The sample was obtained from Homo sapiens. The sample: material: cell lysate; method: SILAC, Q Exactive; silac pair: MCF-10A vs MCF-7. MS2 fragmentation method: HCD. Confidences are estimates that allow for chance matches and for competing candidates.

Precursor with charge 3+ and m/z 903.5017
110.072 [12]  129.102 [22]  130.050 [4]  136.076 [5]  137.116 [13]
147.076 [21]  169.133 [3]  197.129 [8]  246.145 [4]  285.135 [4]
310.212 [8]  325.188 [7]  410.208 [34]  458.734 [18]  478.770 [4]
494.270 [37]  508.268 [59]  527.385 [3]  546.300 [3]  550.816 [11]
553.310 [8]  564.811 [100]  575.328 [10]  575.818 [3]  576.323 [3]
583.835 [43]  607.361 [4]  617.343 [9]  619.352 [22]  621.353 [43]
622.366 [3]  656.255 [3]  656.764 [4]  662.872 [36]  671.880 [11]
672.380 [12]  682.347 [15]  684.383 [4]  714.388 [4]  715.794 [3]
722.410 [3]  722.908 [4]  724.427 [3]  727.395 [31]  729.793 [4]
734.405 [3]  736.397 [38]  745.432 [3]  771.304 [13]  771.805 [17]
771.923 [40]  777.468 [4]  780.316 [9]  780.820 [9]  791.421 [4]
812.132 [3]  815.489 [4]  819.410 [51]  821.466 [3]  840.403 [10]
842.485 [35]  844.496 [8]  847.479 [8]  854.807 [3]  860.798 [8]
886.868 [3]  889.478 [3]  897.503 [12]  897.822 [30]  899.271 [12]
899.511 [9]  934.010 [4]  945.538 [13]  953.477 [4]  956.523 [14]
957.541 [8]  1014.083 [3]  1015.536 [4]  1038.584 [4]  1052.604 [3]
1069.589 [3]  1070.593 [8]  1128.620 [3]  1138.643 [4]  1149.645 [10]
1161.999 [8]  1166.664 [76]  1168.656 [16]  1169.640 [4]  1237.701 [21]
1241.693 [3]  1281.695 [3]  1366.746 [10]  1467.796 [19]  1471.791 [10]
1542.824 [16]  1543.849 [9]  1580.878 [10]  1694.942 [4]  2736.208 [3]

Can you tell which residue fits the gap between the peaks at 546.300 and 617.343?
The peaks are 71.043 apart, matching alanine (A) with residue mass 71.037.

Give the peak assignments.
- 546.300: y4
- 617.343: y5 +A
- 745.432: y6 +K
- 842.485: y7 +P
- 956.523: y8 +N
- 478.770: y8(2+)
- 1166.664: y10 +PL
- 583.835: y10(2+)
- 1237.701: y11 +A
- 619.352: y11(2+)
- 1366.746: y12 +E
- 1467.796: y13 +T
- 734.405: y13(2+)
- 1580.878: y14 +L
- 847.479: y15(2+) +L
- 945.538: y17(2+) +PV
- 1014.083: y18(2+) +H
- 553.310: b5
- 682.347: b6 +E
- 819.410: b7 +H
- 410.208: b7(2+)
- 458.734: b8(2+) +P
- 1015.536: b9 +V
- 508.268: b9(2+)
- 1128.620: b10 +L
- 564.811: b10(2+)
- 1241.693: b11 +L
- 621.353: b11(2+)
- 671.880: b12(2+) +T
- 1471.791: b13 +E
- 736.397: b13(2+)
- 1542.824: b14 +A
- 771.923: b14(2+)
- 934.010: b17(2+) +PLN
- 1281.695: b23(2+)
- 129.102: y1-H2O
- 1052.604: y9-NH3
- 1149.645: y10-NH3
- 575.328: y10-NH3(2+)
- 1069.589: y19-H2O(2+)
- 662.872: b12-H2O(2+)
- 727.395: b13-H2O(2+)
- 791.421: a7
- 897.503: parent-H2O(3+)
- 897.822: parent-NH3(3+)
- 169.133: internal-PV-CO
- 197.129: internal-PV
- 310.212: internal-PVL
- 325.188: internal-PLN
- 110.072: imm H
- 672.380: b12(2+) isotope

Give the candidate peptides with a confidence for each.
RVAPEEHPVLLTEAPLNPKANREK
Est. probability: 0.99

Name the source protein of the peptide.
Actin, cytoplasmic 2 (ACTG1, P63261), residues 95 to 118 (shared; other genes: 1).

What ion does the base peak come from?
Ion: b10(2+). m/z: 564.811. Corresponds to the first 10 residues (RVAPEEHPVL), charge 2+.

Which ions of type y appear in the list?
y4, y5, y6, y7, y8, y10, y11, y12, y13, y14, y15, y17 and y18.

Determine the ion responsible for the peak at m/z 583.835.
It is y10(2+) at m/z 583.835: the last 10 residues (PLNPKANREK), charge 2+.